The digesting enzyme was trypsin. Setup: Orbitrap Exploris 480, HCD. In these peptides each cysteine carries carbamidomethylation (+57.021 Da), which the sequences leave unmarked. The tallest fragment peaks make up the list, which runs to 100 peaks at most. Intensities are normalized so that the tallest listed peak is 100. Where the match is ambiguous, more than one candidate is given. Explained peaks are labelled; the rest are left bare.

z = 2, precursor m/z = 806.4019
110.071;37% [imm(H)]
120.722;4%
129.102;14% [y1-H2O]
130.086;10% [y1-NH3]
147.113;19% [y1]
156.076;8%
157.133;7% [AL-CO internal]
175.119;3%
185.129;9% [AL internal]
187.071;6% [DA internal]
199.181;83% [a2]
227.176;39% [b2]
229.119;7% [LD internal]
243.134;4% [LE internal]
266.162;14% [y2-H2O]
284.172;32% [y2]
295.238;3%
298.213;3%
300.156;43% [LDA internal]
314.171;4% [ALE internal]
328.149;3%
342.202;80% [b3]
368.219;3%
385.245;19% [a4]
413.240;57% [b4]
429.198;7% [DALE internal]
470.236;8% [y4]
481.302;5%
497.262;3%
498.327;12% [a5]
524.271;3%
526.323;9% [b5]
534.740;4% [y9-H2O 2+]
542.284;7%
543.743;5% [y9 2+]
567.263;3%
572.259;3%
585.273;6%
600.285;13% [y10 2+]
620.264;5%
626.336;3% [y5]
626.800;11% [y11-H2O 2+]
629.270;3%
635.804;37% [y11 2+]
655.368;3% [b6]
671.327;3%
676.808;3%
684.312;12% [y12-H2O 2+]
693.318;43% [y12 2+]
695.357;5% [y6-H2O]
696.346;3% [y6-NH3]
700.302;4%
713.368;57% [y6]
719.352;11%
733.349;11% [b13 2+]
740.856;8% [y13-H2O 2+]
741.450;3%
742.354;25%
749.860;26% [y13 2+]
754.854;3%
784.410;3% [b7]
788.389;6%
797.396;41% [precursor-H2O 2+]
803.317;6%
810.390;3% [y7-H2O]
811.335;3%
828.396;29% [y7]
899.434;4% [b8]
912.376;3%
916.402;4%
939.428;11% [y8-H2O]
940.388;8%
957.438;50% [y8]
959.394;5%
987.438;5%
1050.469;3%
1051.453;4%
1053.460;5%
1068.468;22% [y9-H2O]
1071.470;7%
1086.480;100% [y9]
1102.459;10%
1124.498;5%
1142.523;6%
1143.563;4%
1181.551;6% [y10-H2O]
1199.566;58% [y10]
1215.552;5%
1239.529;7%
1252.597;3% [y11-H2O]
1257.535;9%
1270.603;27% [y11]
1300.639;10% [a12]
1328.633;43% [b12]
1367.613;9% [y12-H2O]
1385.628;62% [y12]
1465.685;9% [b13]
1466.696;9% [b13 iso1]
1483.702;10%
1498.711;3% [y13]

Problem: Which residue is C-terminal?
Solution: K, lysine.

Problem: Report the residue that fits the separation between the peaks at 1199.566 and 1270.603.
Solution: A gap of 71.037 fits alanine (A), residue mass 71.037.

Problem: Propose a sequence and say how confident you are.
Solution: LLDALEEDSRGEHK
Estimated confidence: 99%
Not ruled out: -

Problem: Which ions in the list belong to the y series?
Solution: y1, y2, y4, y5, y6, y7, y8, y9, y10, y11, y12 and y13.

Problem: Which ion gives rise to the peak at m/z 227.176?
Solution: m/z 227.176 is b2: the first 2 residues (LL), charge 1+.

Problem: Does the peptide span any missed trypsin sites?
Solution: No cut occurred after R10, so the count is 1.